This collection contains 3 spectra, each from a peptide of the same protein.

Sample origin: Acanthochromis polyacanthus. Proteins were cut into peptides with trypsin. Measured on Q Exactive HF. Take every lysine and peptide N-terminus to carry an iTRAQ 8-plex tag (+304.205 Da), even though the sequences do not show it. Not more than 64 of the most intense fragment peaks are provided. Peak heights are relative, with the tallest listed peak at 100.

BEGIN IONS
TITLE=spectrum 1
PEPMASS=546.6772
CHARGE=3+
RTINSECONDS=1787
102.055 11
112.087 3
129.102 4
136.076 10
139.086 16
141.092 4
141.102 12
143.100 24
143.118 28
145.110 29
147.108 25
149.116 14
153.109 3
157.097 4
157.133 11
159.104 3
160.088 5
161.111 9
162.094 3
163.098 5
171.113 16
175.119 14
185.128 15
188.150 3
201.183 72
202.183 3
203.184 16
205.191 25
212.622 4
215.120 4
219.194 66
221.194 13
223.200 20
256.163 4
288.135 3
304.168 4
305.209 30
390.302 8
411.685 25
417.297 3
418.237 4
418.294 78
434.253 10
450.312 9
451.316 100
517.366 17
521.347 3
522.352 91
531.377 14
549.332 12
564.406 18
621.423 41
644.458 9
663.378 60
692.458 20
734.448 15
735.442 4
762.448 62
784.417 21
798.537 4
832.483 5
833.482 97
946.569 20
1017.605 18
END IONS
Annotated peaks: {"451.316": "y1+ +K", "522.352": "y2+ +A", "621.423": "y3+ +V", "692.458": "y4+ +A", "418.294": "b1+ +I", "549.332": "b2+ +M", "663.378": "b4+ +GG", "762.448": "b5+ +V", "833.482": "b6+ +A", "946.569": "b7+ +L", "1017.605": "b8+ +A", "390.302": "a1+", "521.347": "a2+", "734.448": "a5+", "129.102": "internal GV-CO", "143.118": "internal VA-CO", "157.097": "internal GV", "157.133": "internal AL-CO", "171.113": "internal VA", "185.128": "internal AL", "256.163": "internal ALA", "305.209": "cleaved tag"}
Hits:
#1 IMGGVALAVAK - 99%

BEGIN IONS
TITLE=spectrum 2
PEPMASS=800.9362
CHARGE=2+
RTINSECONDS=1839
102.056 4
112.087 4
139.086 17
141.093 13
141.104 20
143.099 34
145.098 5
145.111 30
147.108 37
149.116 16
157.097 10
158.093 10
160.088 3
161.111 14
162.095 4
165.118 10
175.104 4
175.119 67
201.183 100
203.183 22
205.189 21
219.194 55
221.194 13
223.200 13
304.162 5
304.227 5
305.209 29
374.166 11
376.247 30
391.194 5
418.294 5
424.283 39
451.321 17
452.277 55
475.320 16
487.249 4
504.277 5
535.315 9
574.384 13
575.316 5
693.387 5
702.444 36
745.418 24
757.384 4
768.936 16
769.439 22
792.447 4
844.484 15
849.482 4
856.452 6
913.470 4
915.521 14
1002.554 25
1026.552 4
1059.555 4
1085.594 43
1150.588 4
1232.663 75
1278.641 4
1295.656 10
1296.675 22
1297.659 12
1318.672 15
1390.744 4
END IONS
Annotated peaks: {"175.119": "y1+ +R", "304.162": "y2+ +E", "391.194": "y3+ +S", "504.277": "y4+ +L", "575.316": "y5+ +A", "745.418": "y7+ +GL", "844.484": "y8+ +V", "915.521": "y9+ +A", "1002.554": "y10+ +S", "452.277": "b1+ +F", "757.384": "b4+ +M[Oxidation]SA", "856.452": "b5+ +V", "913.470": "b6+ +G", "1026.552": "b7+ +L", "158.093": "y1-NH3+", "374.166": "y3-NH3+", "487.249": "y4-NH3+", "1085.594": "y11-CH4SO+", "535.315": "b2-CH4SO+", "693.387": "b4-CH4SO+", "424.283": "a1+", "768.936": "prec-CH4SO++", "102.056": "E immonium", "112.087": "R-NH3 immonium", "305.209": "cleaved tag", "769.439": "prec-CH4SO++ iso1"}
Hits:
#1 FM[Oxidation]SAVGLALSER - 99%

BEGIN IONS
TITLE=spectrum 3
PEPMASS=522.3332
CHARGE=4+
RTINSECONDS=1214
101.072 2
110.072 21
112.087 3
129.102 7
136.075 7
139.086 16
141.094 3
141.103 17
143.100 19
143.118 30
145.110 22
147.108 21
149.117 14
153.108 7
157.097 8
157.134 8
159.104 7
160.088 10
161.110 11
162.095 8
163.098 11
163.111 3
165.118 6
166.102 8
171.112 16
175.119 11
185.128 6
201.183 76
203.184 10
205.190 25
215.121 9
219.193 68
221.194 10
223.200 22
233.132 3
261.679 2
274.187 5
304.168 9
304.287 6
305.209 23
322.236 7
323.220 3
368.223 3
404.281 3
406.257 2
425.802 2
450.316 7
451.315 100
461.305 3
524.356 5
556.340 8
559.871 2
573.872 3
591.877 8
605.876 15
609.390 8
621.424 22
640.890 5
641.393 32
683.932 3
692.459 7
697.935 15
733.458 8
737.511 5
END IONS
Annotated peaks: {"451.315": "y1+ +K", "261.679": "y2++ +A", "621.424": "y3+ +V", "692.459": "y4+ +A", "737.511": "b1+ +K", "425.802": "b2++ +I", "556.340": "b5++ +M[Oxidation]GG", "605.876": "b6++ +V", "641.393": "b7++ +A", "697.935": "b8++ +L", "733.458": "b9++ +A", "305.209": "cleaved tag"}
Hits:
#1 KIM[Oxidation]GGVALAVAK - 99%

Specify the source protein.
Hemoglobin, alpha embryonic 5 (A0A3Q1EWQ7).

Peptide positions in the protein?
KIMGGVALAVAK (63-74), IMGGVALAVAK (64-74), FMSAVGLALSER (130-141).

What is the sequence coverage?
12% (24 of 202 residues).